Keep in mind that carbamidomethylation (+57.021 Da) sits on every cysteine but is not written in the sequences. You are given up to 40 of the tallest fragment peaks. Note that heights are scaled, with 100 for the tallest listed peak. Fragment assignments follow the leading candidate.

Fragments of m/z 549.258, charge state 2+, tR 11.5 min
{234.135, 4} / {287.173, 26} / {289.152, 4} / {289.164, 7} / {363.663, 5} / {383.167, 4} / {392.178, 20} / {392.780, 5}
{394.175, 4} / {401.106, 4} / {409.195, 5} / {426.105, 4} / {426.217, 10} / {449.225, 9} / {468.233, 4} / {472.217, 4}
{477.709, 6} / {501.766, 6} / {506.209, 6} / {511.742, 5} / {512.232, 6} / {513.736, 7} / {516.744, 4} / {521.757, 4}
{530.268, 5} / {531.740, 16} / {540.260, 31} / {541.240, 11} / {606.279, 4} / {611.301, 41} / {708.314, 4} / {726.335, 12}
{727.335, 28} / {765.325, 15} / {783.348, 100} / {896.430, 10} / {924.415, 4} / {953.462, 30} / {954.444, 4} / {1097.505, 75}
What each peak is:
y2 +NR	289.16
y3 +H	426.22
y4 +N	540.26
y5 +A	611.30
y6 +N(deam)	726.34
y6²⁺	363.66
y7 +G	783.35
y7²⁺	392.18
y8 +I	896.43
y9 +G	953.46
y3-NH3	409.20
y10-H2O²⁺	511.74
y10-NH3²⁺	512.23
prec	1097.51
Sequence: GSGIGN(deam)ANHNR - near certain
Modifications: deamidation on N6
Formula: C42H68N18O17
Theoretical neutral mass: 1096.5010 Da
Backbone bonds with an ion: 8 of 10
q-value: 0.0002
From protein: TonB dependent receptor (CCNA_03615, A0A0H3CDK2)
Position in protein: 108-118
Order not fixed by the main ion series: G1-S2, N10-R11

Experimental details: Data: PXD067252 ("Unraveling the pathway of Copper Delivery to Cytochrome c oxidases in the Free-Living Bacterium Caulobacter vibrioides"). The sample originates from Caulobacter vibrioides NA1000. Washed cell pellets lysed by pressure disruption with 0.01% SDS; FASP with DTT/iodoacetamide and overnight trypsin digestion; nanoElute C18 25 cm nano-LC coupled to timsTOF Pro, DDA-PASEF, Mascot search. Sample details: strain: NA1000; material: whole cells. Proteolysis: trypsin. Instrument for these spectra: timsTOF Pro.